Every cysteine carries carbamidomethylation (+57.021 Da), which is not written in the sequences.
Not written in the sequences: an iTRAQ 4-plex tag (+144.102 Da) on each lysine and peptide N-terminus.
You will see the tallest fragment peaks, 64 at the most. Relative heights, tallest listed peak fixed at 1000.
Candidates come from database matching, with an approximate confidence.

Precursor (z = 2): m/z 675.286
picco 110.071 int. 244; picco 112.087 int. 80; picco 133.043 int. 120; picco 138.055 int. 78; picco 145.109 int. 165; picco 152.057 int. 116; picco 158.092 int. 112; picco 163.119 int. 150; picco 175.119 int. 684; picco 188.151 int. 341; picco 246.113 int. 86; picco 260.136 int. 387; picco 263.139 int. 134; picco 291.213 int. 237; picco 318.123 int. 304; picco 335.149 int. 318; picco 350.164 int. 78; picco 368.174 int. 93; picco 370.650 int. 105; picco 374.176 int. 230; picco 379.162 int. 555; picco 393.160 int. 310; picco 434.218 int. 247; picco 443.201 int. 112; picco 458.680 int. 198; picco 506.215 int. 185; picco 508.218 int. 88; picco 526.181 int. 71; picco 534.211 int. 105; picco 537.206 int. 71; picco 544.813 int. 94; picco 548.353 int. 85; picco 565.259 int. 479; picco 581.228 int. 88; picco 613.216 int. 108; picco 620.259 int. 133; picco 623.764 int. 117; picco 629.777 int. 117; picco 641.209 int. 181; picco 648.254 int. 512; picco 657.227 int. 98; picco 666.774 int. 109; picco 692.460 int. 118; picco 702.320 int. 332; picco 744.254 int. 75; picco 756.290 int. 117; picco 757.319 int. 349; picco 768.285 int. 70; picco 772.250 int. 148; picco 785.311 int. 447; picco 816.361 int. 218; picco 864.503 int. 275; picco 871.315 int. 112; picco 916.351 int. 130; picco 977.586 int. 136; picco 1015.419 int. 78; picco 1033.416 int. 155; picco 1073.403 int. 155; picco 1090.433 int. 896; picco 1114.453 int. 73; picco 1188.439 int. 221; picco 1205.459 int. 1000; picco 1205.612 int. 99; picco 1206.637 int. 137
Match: DGGCNHMVCR
Confidence: high
PTMs: only the fixed ones
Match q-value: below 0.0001
Source protein: E3 ubiquitin-protein ligase ARIH1 (Arih1, Q9Z1K5)
Protein's organism: Mus musculus
Neutral mass: 1348.557 Da
Annotation:
110.07: imm. H
112.09: imm. R-NH3
133.04: imm. C(cam)
145.11: intact tag
158.09: y1-NH3
175.12: y1
260.14: b1
318.12: y2-NH3
335.15: y2
368.17: internal-HMV
374.18: b3
393.16: b6++
434.22: y3
458.68: b7++
506.22: a4
508.22: b8++
534.21: b4
537.21: y9-NH3++
565.26: y4
620.26: a5
648.25: b5
666.77: precursor-NH3++
702.32: y5
757.32: a6
768.29: b6-NH3
785.31: b6
816.36: y6
916.35: b7
1015.42: b8
1033.42: y8
1073.40: y9-NH3
1090.43: y9

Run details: The sample was taken from Mus musculus. Sample details: material: sperm; itraq mix: Cmtm4 knockout and wild type. Protease: trypsin. Mass spectrometer: Q Exactive.